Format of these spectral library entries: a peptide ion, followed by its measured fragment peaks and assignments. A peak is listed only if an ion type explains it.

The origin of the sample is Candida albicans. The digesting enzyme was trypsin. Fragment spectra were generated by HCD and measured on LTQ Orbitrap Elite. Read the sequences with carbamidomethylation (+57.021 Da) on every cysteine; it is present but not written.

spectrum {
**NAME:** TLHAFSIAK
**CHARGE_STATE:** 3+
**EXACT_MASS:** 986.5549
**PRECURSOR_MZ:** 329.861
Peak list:
m/z 101.1083 (I 44) imm K
m/z 110.0722 (I 494) imm H
m/z 120.0816 (I 500) imm F
m/z 129.1031 (I 1000) y1-H2O
m/z 130.0871 (I 463) y1-NH3
m/z 147.1136 (I 696) y1
m/z 187.1448 (I 58) a2
m/z 197.1292 (I 33) b2-H2O
m/z 200.1405 (I 68) y2-H2O
m/z 201.1247 (I 157) y2-NH3
m/z 215.1400 (I 84) b2
m/z 218.1512 (I 361) y2
m/z 322.1872 (I 91) internal LHA
m/z 334.1893 (I 93) b3-H2O
m/z 352.1996 (I 113) b3
m/z 387.2192 (I 102) y7^2+
m/z 418.2687 (I 81) y4
m/z 423.2369 (I 42) b4
m/z 636.3741 (I 58) y6
}
Estimated confidence: 0.99

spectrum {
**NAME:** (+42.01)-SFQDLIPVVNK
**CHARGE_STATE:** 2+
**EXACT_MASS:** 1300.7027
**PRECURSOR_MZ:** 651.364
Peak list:
m/z 101.0719 (I 92) imm Q
m/z 102.0561 (I 114) a1
m/z 120.0817 (I 1000) imm F
m/z 129.1031 (I 267) y1-H2O
m/z 130.0869 (I 113) y1-NH3
m/z 147.1137 (I 159) y1
m/z 244.1307 (I 41) y2-NH3
m/z 259.1090 (I 116) b2-H2O
m/z 261.1570 (I 190) y2
m/z 296.1980 (I 93) internal PVV
m/z 357.1782 (I 42) internal QDL
m/z 360.2264 (I 145) y3
m/z 391.1630 (I 183) internal FQD
m/z 410.2426 (I 42) internal PVVN
m/z 502.1944 (I 33) b4-H2O
m/z 520.2053 (I 122) b4
m/z 556.3485 (I 389) y5
m/z 669.4346 (I 80) y6
m/z 897.5369 (I 47) y8
}
Estimated confidence: 0.99

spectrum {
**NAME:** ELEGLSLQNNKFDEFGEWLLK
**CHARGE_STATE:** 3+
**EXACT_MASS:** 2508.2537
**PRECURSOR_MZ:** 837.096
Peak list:
m/z 101.0719 (I 97) imm Q
m/z 102.0560 (I 396) a1
m/z 120.0817 (I 383) imm F
m/z 129.1031 (I 333) y1-H2O
m/z 130.0872 (I 150) y1-NH3
m/z 143.1185 (I 76) internal GL-CO
m/z 147.1137 (I 293) y1
m/z 159.0925 (I 433) imm W
m/z 171.1134 (I 65) internal GL
m/z 173.1296 (I 124) internal LS-CO
m/z 183.1146 (I 57) internal LS-H2O
m/z 187.0726 (I 387) internal EG
m/z 199.1820 (I 118) internal LL-CO
m/z 201.1246 (I 147) internal LS
m/z 215.1404 (I 1000) a2
m/z 225.1247 (I 333) b2-H2O
m/z 227.1767 (I 145) internal LL
m/z 240.1355 (I 39) internal GLS-H2O
m/z 242.1513 (I 35) internal LQ
m/z 243.1103 (I 56) internal QN
m/z 243.1345 (I 312) b2
m/z 258.1469 (I 61) internal GLS
m/z 260.1984 (I 237) y2
m/z 329.1832 (I 46) internal SLQ
m/z 354.1690 (I 139) b3-H2O
m/z 372.1859 (I 38) b3
m/z 373.1515 (I 47) internal GEW
m/z 373.2830 (I 119) y3
m/z 411.1895 (I 265) b4-H2O
m/z 429.2048 (I 78) b4
m/z 486.2397 (I 46) internal GEWL
m/z 559.3632 (I 125) y4
m/z 611.3096 (I 40) b6-H2O
m/z 745.4317 (I 150) y6
m/z 820.4128 (I 61) y13^2+
m/z 875.4384 (I 57) y14-H2O^2+
m/z 875.9345 (I 107) y14-NH3^2+
m/z 884.4414 (I 51) y14^2+
m/z 884.9449 (I 61) y14^2+ M+1
m/z 892.5104 (I 90) y7
m/z 940.9946 (I 56) y15^2+
m/z 941.4894 (I 80) y15^2+ M+1
m/z 975.9820 (I 52) y16-NH3^2+
m/z 984.5009 (I 209) b9
m/z 1003.5229 (I 40) y8-H2O
m/z 1021.5391 (I 72) y8
m/z 1041.0349 (I 34) y17^2+
m/z 1061.0306 (I 35) y18-NH3^2+
m/z 1069.5637 (I 145) y18^2+
m/z 1125.5625 (I 53) y19-NH3^2+
m/z 1134.0760 (I 63) y19^2+
m/z 1134.5828 (I 117) y19^2+ M+1
m/z 1136.5754 (I 126) y9
m/z 1283.6401 (I 132) y10
m/z 1525.7493 (I 41) y12
m/z 1639.8036 (I 42) y13
}
Estimated confidence: 0.99

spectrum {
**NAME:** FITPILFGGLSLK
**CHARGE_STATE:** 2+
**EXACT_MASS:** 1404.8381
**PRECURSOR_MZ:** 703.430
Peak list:
m/z 120.0816 (I 840) imm F
m/z 129.1031 (I 133) y1-H2O
m/z 130.0870 (I 83) y1-NH3
m/z 147.1137 (I 157) y1
m/z 228.1356 (I 302) internal GGL
m/z 233.1661 (I 1000) a2
m/z 260.1983 (I 49) y2
m/z 261.1611 (I 554) b2
m/z 294.1819 (I 41) internal ITP-H2O
m/z 312.1939 (I 99) internal ITP
m/z 318.1807 (I 39) internal LFG
m/z 324.2300 (I 106) internal PIL
m/z 347.2328 (I 91) y3
m/z 362.2090 (I 108) b3
m/z 375.2050 (I 33) internal LFGG
m/z 425.2786 (I 40) internal ITPI
m/z 460.3123 (I 35) y4
m/z 517.3387 (I 62) y5
m/z 522.8300 (I 85) y10^2+
m/z 573.3567 (I 37) y11^2+
m/z 574.3608 (I 256) y6
m/z 585.3414 (I 36) internal PILFGG
m/z 721.4287 (I 309) y7
m/z 834.5153 (I 353) y8
m/z 947.6029 (I 108) y9
m/z 1044.6533 (I 369) y10
m/z 1145.6997 (I 127) y11
}
Estimated confidence: 0.99